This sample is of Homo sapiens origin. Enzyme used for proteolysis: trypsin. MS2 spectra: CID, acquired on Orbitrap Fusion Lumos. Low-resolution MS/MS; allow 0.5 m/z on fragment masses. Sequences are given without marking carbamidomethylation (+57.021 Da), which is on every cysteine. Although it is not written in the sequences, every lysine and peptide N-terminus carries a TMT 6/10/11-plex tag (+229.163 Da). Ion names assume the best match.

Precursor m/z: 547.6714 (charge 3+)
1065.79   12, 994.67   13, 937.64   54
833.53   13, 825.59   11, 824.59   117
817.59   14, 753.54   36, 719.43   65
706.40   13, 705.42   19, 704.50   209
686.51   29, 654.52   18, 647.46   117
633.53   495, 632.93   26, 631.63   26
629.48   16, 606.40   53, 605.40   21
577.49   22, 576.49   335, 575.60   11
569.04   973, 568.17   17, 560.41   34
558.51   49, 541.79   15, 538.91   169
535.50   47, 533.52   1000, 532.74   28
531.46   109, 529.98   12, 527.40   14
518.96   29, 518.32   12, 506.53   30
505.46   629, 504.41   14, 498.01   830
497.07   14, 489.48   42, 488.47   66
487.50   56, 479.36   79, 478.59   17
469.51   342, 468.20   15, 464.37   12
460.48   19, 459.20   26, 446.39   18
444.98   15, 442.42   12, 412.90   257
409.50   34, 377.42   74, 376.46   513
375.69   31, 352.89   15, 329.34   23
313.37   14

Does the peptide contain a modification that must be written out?
Negative.

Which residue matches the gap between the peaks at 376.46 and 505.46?
Delta = 129.00; match: glutamate (E) (residue mass 129.04).

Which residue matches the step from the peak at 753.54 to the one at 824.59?
The interval measures 71.05 and matches alanine (A), residue mass 71.04.

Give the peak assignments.
y1	376.46
y2	505.46
y3	576.49
y4	647.46
y5	704.50
y6	817.59
y6²⁺	409.50
b1	329.34
b5	753.54
b6	824.59
b6²⁺	412.90
b7	937.64
b7²⁺	469.51
b8	994.67
b8²⁺	498.01
b9²⁺	533.52
b10²⁺	569.04
b11²⁺	633.53
y3-H2O	558.51
y5-H2O	686.51
y1 13C	377.42
y2 13C	506.53
y3 13C	577.49
y5 13C	705.42
b6 13C	825.59

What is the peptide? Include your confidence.
VPEVVALGAAEK 99%

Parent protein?
TNFAIP3-interacting protein 1 (TNIP1, Q15025), residues 290 to 301.

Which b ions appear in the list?
b1, b5, b6, b7, b8, b9, b10 and b11.

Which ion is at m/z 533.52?
The ion observed at m/z 533.52 is b9²⁺. It represents the first 9 residues (VPEVVALGA), charge 2+.